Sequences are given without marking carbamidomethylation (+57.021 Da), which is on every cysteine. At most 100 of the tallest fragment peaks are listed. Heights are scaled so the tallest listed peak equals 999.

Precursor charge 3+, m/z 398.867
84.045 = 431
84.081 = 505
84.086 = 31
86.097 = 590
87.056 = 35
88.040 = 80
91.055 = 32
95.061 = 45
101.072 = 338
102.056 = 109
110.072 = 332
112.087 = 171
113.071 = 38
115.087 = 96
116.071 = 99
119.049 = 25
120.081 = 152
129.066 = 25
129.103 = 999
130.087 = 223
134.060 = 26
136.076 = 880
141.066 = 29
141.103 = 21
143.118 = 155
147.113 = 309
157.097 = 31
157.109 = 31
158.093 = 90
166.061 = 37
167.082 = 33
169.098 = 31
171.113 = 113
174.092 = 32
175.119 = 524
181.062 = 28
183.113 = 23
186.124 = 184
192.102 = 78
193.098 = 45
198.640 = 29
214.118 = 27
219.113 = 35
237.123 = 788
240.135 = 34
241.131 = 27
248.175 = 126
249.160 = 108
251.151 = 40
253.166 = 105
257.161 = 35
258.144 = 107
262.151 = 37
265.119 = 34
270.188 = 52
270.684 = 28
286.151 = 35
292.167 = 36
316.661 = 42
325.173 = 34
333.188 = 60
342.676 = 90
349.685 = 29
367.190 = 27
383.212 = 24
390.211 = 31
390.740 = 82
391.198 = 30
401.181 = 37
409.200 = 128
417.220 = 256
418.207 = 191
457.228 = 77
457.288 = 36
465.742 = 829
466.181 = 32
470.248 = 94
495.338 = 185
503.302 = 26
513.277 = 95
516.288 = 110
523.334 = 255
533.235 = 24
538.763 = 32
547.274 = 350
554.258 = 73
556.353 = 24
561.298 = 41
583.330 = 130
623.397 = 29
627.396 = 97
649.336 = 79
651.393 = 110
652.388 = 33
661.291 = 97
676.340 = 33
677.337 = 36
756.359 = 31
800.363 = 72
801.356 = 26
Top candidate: TYIRQDNER [near certain]
Modifications: none; Molecular formula: C49H79N17O18; Share of listed intensity explained: 47%; Bonds covered: 7 of 8; Species: Mus musculus; Observed mass: 1193.579 Da; Order not shown by the fragments: N7-E8
Fragment annotation: 84.05 = Imm-E-18, 86.10 = Imm-L/I, 87.06 = Imm-N, 88.04 = Imm-D, 101.07 = Imm-Q, 102.06 = Imm-E, 112.09 = Imm-R-17, 136.08 = Imm-Y, 157.11 = y1-18, 158.09 = y1-17, 175.12 = y1, 237.12 = a2, 265.12 = b2, 286.15 = y2-18, 401.18 = y3-17, 409.20 = y6^2, 418.21 = y3, 457.23 = y7-17^2, 465.74 = y7^2, 513.28 = int IRQD, 533.24 = y4, 538.76 = y8-17^2, 547.27 = y8^2, 661.29 = y5, 800.36 = y6-17

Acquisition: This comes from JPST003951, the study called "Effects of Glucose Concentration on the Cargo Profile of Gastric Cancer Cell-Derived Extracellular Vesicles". Material from Mus musculus was analysed. Sample details: strain: GAN-KP gastric cancer cells; material: extracellular vesicles from conditioned medium. Digested with trypsin. Tandem mass spectra were obtained on Q Exactive.